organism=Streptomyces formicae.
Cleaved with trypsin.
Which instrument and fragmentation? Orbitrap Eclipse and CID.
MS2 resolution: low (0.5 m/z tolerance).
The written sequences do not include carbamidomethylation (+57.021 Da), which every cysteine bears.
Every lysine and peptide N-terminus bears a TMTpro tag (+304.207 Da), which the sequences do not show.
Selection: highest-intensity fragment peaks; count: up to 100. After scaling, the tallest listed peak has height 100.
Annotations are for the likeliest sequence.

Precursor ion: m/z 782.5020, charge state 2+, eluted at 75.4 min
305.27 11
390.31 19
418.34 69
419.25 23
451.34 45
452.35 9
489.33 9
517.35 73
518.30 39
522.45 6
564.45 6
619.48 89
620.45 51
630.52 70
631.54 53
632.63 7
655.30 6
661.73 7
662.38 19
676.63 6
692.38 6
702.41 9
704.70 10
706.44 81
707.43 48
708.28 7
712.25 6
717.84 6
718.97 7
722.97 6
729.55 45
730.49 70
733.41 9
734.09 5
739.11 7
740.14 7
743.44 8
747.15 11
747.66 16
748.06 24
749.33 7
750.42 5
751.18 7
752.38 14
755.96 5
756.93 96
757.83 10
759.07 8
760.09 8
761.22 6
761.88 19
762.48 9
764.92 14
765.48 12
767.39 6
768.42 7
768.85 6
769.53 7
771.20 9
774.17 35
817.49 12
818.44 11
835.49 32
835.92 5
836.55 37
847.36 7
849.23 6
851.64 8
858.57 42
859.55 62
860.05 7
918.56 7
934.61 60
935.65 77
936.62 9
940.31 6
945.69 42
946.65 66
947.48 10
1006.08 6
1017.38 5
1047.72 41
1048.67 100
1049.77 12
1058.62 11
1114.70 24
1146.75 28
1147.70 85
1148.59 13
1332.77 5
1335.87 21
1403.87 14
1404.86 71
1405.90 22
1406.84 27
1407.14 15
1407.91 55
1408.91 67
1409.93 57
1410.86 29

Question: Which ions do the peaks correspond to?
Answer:
451.34,y(1) +K
522.45,y(2) +A
619.48,y(3) +P
706.44,y(4) +S
835.49,y(5) +E
934.61,y(6) +V
1047.72,y(7) +I
1146.75,y(8) +V
418.34,b(1) +L
517.35,b(2) +V
630.52,b(3) +I
729.55,b(4) +V
858.57,b(5) +E
945.69,b(6) +S
817.49,y(5)-H2O
390.31,a(1)
489.33,a(2)
419.25,b(1)+i
452.35,y(1)+i
707.43,y(4)+i

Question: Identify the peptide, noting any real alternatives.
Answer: LVIVESPAK
Assignment confidence: high, 99%

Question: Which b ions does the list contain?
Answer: b1, b2, b3, b4, b5 and b6.